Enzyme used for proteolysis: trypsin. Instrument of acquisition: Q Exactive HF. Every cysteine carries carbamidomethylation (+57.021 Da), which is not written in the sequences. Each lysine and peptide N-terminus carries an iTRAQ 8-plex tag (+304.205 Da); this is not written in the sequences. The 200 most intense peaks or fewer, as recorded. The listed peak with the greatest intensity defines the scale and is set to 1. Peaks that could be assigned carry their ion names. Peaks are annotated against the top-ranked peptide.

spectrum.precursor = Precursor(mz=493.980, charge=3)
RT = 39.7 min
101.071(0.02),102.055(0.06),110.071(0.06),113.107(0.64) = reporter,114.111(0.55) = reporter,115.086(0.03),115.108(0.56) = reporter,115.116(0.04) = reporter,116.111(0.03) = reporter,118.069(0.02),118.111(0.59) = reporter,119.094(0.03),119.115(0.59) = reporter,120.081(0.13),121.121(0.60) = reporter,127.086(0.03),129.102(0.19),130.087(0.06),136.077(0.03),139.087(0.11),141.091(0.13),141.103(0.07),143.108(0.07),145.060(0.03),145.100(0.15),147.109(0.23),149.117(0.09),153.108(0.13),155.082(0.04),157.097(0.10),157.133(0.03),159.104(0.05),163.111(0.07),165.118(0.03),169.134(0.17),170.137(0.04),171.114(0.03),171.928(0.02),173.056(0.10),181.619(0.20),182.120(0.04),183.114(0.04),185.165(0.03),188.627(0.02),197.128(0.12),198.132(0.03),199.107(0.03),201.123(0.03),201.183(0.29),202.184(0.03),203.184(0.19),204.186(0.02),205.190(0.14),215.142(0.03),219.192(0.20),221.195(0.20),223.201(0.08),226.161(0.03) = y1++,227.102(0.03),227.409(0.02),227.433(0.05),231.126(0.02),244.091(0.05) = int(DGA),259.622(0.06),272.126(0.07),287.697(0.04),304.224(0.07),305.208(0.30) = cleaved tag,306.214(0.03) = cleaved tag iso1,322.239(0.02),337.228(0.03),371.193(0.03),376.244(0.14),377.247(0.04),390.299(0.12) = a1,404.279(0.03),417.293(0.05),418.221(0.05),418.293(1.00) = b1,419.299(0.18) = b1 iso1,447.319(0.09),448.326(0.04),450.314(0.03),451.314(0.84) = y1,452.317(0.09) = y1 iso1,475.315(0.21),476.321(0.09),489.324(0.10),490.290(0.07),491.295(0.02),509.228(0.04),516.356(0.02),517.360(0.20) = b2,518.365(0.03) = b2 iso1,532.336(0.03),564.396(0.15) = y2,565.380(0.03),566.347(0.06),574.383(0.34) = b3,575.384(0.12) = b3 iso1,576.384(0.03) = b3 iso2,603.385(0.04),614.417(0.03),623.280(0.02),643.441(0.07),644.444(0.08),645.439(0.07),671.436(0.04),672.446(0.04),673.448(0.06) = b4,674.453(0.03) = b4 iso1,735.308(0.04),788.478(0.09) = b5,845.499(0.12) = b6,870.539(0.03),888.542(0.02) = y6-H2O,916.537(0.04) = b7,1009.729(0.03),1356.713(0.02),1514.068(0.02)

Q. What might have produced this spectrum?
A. IVGVDGAIK
Confidence in the match: 99%

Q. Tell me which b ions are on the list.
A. b1, b2, b3, b4, b5, b6 and b7.